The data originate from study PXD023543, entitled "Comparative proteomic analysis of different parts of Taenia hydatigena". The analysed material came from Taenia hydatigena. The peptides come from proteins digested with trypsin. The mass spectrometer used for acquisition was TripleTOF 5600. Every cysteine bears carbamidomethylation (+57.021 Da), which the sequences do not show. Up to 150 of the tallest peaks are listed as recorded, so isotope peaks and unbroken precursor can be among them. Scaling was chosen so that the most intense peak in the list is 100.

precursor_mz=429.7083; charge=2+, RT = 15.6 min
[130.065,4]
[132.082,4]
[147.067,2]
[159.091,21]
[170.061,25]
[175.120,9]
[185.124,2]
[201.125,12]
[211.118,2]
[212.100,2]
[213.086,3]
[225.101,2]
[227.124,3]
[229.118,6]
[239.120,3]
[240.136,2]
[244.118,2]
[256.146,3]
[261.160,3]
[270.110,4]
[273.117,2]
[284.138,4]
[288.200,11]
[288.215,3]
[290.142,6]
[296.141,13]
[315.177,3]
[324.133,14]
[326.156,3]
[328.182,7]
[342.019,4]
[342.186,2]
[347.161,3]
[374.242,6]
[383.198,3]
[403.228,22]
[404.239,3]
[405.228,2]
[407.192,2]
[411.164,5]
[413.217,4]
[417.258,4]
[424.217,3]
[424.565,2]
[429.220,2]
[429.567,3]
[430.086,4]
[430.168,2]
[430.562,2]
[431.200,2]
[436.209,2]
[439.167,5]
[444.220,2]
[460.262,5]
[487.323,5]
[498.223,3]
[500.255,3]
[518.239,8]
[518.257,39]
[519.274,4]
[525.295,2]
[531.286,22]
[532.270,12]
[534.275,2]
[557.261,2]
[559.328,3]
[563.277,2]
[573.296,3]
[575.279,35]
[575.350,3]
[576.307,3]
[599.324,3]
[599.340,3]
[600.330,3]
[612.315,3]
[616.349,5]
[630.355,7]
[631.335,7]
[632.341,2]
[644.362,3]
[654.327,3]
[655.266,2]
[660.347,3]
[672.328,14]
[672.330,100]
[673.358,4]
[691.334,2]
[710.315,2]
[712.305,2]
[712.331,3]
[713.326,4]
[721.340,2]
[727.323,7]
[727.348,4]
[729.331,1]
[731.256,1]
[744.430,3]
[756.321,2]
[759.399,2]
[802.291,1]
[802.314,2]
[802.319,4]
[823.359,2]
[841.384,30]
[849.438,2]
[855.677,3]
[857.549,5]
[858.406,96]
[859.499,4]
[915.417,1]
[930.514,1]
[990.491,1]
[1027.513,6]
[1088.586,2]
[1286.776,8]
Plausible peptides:
#1 WPGDLDR - 0.99
Modified residues: none | Molecular formula: C38H55N11O12 | Cleavages seen: 6 of 6 | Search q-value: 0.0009 | Observed mass: 857.402 Da
Fragment assignments:
159.091,Imm-W
175.120,y1
256.146,a2
270.110,internal PGD
273.117,y2-NH3
284.138,b2
290.142,y2
403.228,y3
498.223,internal PGDLD
500.255,y4-H2O
518.257,y4
557.261,y5-H2O
575.279,y5
654.327,y6-H2O
672.330,y6
858.406,parent